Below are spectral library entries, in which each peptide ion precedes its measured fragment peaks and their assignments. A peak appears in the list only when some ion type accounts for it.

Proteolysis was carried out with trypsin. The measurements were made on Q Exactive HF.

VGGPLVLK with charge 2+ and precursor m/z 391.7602
129.102 100 a2
130.086 28 y1-17
147.113 49 y1
157.097 31 b2
212.103 72 int GGP
242.185 8 y2-18
260.197 39 y2
268.165 31 int GPL
310.212 22 int PLV
311.173 7 b4
325.187 100 int GGPL
359.266 41 y3
367.234 10 int GPLV
396.261 53 a5
424.256 67 b5
472.351 13 y4
569.402 17 y5
626.422 15 y6
683.446 75 y7
Confidence in the match: very high, 99%

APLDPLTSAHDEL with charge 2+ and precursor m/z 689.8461
141.102 67 a2
169.097 86 b2
254.186 7 a3
264.169 11 b3-18
282.181 12 b3
324.129 6 int AHD
326.171 100 int PLD
397.210 28 b4
411.159 10 int SAHD
495.222 6 y4-18
513.231 40 y4
584.275 6 y5
607.320 9 int PLTSAH
671.297 12 y6
772.346 15 y7
964.473 7 y9-18
982.476 27 y9
1097.507 10 y10
1098.511 10 y10 13C
Confidence in the match: very high, 99%

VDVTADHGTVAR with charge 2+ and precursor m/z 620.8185
175.118 65 y1
187.108 55 a2
215.102 96 b2
503.295 75 y5
640.352 100 y6
755.385 58 y7
927.461 52 y9
Confidence in the match: very high, 99%

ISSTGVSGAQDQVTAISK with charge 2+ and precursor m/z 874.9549
129.102 100 y1-18
130.086 13 y1-17
147.113 26 y1
171.076 23 int ST-18
173.128 20 a2
183.113 25 b2-18
189.088 11 int ST
201.122 25 b2
234.145 58 y2
244.093 13 int QD
258.145 22 int TGV
270.144 14 b3-18
315.130 26 int AQD
347.227 21 y3
418.270 21 y4
519.316 56 y5
861.473 24 y8
1117.586 19 y11
1204.606 38 y12
Confidence in the match: very high, 99%